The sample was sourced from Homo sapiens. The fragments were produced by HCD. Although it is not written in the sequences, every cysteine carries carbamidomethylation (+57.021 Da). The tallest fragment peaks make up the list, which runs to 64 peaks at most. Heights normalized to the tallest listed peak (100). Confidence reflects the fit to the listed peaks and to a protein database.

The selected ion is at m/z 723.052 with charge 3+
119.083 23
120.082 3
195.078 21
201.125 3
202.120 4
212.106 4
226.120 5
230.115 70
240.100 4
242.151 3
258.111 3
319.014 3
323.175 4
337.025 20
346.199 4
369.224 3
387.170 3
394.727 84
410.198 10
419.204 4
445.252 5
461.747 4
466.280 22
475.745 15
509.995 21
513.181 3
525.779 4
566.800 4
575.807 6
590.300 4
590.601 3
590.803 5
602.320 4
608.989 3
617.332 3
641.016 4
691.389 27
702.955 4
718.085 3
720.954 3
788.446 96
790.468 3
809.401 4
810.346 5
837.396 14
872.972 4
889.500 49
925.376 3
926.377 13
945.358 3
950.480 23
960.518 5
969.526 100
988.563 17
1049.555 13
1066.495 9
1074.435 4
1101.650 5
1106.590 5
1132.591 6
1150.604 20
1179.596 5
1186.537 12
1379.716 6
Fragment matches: y18(2+) 969.526, y7 788.446, y7(2+) 394.727, b2 230.115, y8 889.500, y6 691.389, y4 466.280, y9 988.563, b10 1066.495, b13 1379.716, int(QP) 226.120, b11 1179.596, y18-18(2+) 960.518, b11(2+) iso1 590.803, y10 1101.650, y8(2+) 445.252, y6(2+) 346.199, b2-18 212.106, a2 202.120, b11(2+) 590.300, int(QPP) 323.175, int(SL) 201.125, y3 369.224
ID: TQPPSMHSSLLVTPPQPPPR
Estimated confidence: probable, 90%
Runners-up: n/a
Mods: none | Chemical formula: C96H155N27O28S | Calculated monoisotopic mass: 2166.1256 Da | Organism: Homo sapiens | Observed mass: 2166.134 Da